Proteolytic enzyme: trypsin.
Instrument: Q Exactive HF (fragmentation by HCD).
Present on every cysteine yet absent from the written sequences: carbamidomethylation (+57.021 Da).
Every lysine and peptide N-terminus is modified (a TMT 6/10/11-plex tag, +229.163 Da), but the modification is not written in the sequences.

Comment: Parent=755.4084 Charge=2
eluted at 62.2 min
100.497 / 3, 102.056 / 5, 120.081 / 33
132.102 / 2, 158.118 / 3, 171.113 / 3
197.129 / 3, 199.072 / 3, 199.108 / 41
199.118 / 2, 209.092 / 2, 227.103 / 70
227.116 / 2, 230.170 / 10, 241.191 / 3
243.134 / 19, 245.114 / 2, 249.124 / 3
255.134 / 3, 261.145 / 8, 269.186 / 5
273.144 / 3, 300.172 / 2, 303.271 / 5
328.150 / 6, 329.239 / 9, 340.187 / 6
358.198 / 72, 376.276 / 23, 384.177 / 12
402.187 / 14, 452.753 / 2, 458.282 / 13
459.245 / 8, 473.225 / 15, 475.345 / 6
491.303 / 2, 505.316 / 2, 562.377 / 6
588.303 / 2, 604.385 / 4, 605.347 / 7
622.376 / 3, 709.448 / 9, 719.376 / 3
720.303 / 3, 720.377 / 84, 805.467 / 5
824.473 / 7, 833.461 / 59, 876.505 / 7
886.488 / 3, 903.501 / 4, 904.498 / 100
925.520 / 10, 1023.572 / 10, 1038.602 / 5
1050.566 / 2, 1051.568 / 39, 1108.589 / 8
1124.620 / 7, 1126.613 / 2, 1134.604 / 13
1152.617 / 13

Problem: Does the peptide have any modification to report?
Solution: Negative.

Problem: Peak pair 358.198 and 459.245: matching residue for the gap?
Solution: Delta = 101.047; match: threonine (T) (residue mass 101.048).

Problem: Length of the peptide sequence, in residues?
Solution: Peptide length = 11 residues.

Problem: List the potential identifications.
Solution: VEFDLAFTPEI (near certain)

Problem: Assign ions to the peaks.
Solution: 102.056 (immonium E), 120.081 (immonium F), 132.102 (y1), 171.113 (int TP-CO), 199.108 (int TP), 209.092 (int PE-H2O), 227.103 (int PE), 230.170 (tag ion), 243.134 (y2-H2O), 249.124 (int FT), 261.145 (y2), 328.150 (int TPE), 329.239 (b1), 340.187 (y3-H2O), 358.198 (y3), 458.282 (b2), 459.245 (y4), 588.303 (y5-H2O), 605.347 (b3), 720.377 (b4), 805.467 (a5), 833.461 (b5), 876.505 (a6), 886.488 (b6-H2O), 904.498 (b6), 1023.572 (a7), 1051.568 (b7), 1124.620 (a8), 1134.604 (b8-H2O), 1152.617 (b8)

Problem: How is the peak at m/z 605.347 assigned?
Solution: m/z 605.347 is assigned as b3, that is, the first 3 residues (VEF), charge 1+.

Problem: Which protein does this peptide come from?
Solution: Murinoglobulin-1 (Mug1, P28665), residues 693 to 703.

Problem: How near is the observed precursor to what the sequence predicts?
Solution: The calculated m/z equals 755.4056; accordingly, the error equals +3.8 ppm.